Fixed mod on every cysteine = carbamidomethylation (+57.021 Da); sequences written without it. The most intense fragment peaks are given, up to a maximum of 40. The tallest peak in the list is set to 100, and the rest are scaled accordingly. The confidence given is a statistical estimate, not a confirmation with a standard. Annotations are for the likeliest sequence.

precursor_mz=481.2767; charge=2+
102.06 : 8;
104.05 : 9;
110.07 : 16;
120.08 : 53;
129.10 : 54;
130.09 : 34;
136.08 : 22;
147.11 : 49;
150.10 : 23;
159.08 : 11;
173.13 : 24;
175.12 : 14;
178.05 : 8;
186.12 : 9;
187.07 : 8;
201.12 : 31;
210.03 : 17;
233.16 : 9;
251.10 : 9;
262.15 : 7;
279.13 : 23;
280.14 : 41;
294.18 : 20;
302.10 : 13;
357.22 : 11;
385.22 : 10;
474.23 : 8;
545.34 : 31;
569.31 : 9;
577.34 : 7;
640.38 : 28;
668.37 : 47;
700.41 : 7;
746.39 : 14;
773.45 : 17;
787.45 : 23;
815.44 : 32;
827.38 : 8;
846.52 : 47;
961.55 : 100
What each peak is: y1 = 147.11, y2 = 294.18, y5 = 577.34, y7 = 846.52, b3 = 385.22, b5 = 569.31, b6 = 668.37, b7 = 815.44, y1-H2O = 129.10, y1-NH3 = 130.09, a2 = 201.12, a3 = 357.22, a6 = 640.38, a7 = 787.45, precursor = 961.55, F immonium = 120.08
Candidates, best first:
#1 DLRPSVFK - 0.98
Calculated mass: 960.5393 Da | Mass error: -0.4 ppm | Share of listed intensity explained: 61% | Precursor neutral mass: 960.539 Da | Order not fixed by the main ion series: L2-R3, P4-S5

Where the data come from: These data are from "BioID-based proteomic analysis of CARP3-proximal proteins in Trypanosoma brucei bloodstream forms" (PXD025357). Sample from Trypanosoma brucei. Experimental condition: material: cells; time: bloodstream form. Proteolysis: trypsin. Acquired on Q Exactive. The software merged each recognised isotope cluster into one peak at charge 1.